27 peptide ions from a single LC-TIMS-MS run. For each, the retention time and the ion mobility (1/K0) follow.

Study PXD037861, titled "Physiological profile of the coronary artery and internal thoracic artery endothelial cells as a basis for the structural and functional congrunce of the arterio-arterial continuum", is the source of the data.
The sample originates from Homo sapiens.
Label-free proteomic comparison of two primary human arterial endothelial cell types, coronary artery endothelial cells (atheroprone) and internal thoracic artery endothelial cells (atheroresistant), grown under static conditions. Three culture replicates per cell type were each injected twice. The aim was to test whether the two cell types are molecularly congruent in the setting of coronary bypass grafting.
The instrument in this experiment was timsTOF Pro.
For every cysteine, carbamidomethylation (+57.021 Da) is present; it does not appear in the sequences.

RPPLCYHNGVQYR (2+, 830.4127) RT 11.6 min; 1/K0 = 1.073
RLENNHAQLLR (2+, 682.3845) RT 9.3 min; 1/K0 = 0.991
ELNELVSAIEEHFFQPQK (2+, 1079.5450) RT 45.4 min; 1/K0 = 1.272
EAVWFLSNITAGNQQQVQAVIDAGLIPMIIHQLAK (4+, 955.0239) RT 47.3 min; 1/K0 = 1.174
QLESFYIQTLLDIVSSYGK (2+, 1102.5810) RT 47.3 min; 1/K0 = 1.268
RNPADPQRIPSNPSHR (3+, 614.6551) RT 8.1 min; 1/K0 = 0.905
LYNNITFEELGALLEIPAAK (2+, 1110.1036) RT 46.8 min; 1/K0 = 1.270
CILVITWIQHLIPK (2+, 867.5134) RT 46.9 min; 1/K0 = 1.168
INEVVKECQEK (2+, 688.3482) RT 8.3 min; 1/K0 = 1.018
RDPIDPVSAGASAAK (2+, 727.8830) RT 13.3 min; 1/K0 = 1.009
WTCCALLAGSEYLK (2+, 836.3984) RT 31.3 min; 1/K0 = 1.086
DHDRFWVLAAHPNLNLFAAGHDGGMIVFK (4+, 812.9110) RT 38.2 min; 1/K0 = 1.066
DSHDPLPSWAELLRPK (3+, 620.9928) RT 34.2 min; 1/K0 = 0.920
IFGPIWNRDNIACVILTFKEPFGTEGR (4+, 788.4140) RT 44.0 min; 1/K0 = 1.008
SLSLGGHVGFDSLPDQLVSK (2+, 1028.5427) RT 31.6 min; 1/K0 = 1.222
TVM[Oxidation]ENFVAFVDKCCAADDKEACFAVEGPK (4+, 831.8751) RT 31.0 min; 1/K0 = 1.057
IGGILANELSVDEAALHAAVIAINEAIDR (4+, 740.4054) RT 47.3 min; 1/K0 = 0.990
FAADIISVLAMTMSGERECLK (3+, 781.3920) RT 46.3 min; 1/K0 = 1.044
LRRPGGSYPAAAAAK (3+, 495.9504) RT 8.9 min; 1/K0 = 0.917
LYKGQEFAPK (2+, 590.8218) RT 12.9 min; 1/K0 = 0.951
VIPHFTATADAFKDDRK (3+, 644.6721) RT 18.7 min; 1/K0 = 0.935
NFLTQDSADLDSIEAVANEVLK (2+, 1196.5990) RT 46.7 min; 1/K0 = 1.271
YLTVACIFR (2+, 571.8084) RT 31.4 min; 1/K0 = 0.896
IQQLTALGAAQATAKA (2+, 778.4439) RT 22.0 min; 1/K0 = 1.128
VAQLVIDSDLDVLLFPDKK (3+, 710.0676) RT 40.7 min; 1/K0 = 0.979
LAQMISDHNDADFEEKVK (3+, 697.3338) RT 17.9 min; 1/K0 = 0.967
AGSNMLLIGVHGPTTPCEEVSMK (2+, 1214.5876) RT 27.8 min; 1/K0 = 1.275